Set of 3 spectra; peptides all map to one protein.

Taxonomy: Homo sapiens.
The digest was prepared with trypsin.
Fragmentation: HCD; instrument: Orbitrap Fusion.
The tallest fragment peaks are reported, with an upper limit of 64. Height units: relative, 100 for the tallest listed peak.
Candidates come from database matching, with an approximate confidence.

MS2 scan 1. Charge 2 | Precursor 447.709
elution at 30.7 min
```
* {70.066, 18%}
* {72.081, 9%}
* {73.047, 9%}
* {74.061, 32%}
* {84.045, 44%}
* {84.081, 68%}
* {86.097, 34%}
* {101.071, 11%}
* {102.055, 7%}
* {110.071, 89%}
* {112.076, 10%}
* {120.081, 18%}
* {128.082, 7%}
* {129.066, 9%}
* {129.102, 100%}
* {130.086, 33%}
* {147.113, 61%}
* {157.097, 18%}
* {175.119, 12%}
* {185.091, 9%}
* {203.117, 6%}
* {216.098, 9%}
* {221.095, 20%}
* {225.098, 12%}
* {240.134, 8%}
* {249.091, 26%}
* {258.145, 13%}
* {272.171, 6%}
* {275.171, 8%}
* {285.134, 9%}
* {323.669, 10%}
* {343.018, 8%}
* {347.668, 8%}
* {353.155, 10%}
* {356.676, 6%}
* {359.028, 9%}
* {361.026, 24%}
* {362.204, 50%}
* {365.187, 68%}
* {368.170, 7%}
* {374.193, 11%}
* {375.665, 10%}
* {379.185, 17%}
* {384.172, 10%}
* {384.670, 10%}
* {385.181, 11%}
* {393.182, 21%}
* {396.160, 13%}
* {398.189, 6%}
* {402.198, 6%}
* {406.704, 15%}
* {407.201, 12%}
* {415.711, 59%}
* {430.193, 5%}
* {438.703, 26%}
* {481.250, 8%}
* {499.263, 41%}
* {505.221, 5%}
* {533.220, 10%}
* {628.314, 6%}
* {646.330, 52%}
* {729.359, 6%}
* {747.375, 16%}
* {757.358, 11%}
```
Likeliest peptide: M(+15.99)TFHSQK (0.99)
Peaks accounted for: 74.061 is imm(T); 84.045 is imm(Q-NH3); 84.081 is imm(K-NH3); 101.071 is imm(Q); 110.071 is imm(H); 120.081 is imm(F); 129.102 is y1-H2O+; 130.086 is y1-NH3+; 147.113 is y1+; 185.091 is b2-CH4SO+; 216.098 is int(SQ); 221.095 is a2+; 225.098 is int(HS); 249.091 is b2+; 258.145 is y2-NH3+; 275.171 is y2+; 285.134 is int(FH); 323.669 is y5++; 353.155 is int(HSQ); 362.204 is y3+; 365.187 is y6-H2O++; 374.193 is y6++; 396.160 is b3+; 415.711 is precursor-CH4SO++; 438.703 is precursor-H2O++; 481.250 is y4-H2O+; 499.263 is y4+; 505.221 is a4+; 533.220 is b4+; 646.330 is y5+; 747.375 is y6+

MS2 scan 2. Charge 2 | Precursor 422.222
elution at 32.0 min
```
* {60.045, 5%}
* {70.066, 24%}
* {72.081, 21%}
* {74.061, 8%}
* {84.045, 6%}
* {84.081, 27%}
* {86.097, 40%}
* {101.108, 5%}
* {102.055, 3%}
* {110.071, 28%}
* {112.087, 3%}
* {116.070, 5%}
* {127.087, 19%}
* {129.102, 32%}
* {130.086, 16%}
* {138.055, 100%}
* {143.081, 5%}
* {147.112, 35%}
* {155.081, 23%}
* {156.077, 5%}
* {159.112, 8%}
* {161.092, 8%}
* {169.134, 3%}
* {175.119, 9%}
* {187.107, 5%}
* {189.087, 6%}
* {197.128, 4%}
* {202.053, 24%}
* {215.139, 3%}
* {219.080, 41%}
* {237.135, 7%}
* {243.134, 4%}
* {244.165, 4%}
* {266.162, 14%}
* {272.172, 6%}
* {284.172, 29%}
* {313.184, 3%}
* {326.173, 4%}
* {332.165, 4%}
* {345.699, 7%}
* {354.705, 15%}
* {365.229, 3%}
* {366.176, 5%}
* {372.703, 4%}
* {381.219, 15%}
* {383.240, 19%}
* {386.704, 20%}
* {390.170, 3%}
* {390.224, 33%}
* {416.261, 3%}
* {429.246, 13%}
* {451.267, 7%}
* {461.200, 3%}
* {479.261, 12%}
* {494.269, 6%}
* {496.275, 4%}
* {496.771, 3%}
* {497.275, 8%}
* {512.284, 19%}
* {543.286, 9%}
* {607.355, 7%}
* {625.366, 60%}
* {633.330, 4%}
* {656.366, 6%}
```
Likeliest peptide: AM(+15.99)LEVHK (0.99)
Peaks accounted for: 72.081 is imm(V); 84.045 is imm(E-H2O); 84.081 is imm(K-NH3); 86.097 is imm(L/I); 101.108 is imm(K); 102.055 is imm(E); 110.071 is imm(H); 129.102 is y1-H2O+; 130.086 is y1-NH3+; 147.112 is y1+; 155.081 is b2-CH4SO+; 219.080 is b2+; 266.162 is y2-H2O+; 284.172 is y2+; 313.184 is y5++; 332.165 is b3+; 354.705 is y6-CH4SO++; 365.229 is y3-H2O+; 366.176 is int(EVH); 383.240 is y3+; 386.704 is y6++; 390.170 is int(M(+15.99)LE); 390.224 is precursor-CH4SO++; 461.200 is b4+; 479.261 is int(LEVH); 494.269 is y4-H2O+; 496.275 is b5-CH4SO+; 512.284 is y4+; 607.355 is y5-H2O+; 625.366 is y5+; 633.330 is b6-CH4SO+

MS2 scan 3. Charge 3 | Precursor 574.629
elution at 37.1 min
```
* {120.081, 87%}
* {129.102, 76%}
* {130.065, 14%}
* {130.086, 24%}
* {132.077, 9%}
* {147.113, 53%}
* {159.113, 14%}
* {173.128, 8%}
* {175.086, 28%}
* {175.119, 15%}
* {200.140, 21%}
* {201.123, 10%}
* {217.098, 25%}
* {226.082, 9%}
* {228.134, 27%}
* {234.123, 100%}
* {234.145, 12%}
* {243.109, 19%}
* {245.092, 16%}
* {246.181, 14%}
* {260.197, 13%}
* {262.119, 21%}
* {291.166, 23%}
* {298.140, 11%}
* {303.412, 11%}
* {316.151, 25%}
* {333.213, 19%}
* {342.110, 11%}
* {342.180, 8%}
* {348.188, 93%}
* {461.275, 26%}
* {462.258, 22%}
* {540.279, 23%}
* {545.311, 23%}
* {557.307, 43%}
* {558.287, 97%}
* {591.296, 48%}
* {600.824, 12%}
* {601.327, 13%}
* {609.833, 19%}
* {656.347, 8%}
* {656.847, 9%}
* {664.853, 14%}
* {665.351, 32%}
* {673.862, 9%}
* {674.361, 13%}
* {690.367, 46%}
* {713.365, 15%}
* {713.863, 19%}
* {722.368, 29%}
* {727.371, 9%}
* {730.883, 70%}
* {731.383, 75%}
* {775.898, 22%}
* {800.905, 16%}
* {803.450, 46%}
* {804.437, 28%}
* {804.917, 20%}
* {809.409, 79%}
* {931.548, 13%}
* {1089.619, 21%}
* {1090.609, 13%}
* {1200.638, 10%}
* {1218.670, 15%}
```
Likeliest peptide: NFNQEGTKLVEESVK (0.99)
Peaks accounted for: 120.081 is imm(F); 129.102 is y1-H2O+; 130.086 is y1-NH3+; 147.113 is y1+; 234.123 is a2+; 243.109 is int(NQ); 245.092 is b2-NH3+; 246.181 is y2+; 262.119 is b2+; 298.140 is int(ESV-H2O); 316.151 is int(ESV); 333.213 is y3+; 462.258 is y4+; 545.311 is y10++; 591.296 is y5+; 600.824 is y11-H2O++; 601.327 is y11-H2O++ iso1; 609.833 is y11++; 664.853 is y12-H2O++; 665.351 is y12-NH3++; 673.862 is y12++; 674.361 is y12++ iso1; 690.367 is y6+; 722.368 is y13-NH3++; 730.883 is y13++; 731.383 is y13++ iso1; 803.450 is y7+; 931.548 is y8+; 1089.619 is y10+; 1200.638 is y11-H2O+

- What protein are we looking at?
  Kinesin-like protein KIF11 (KIF11, P52732).

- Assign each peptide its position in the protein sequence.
  AMLEVHK (558-564), MTFHSQK (765-771), NFNQEGTKLVEESVK (785-799).

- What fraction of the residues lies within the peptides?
  That is 29 of 1056 residues, so 3%.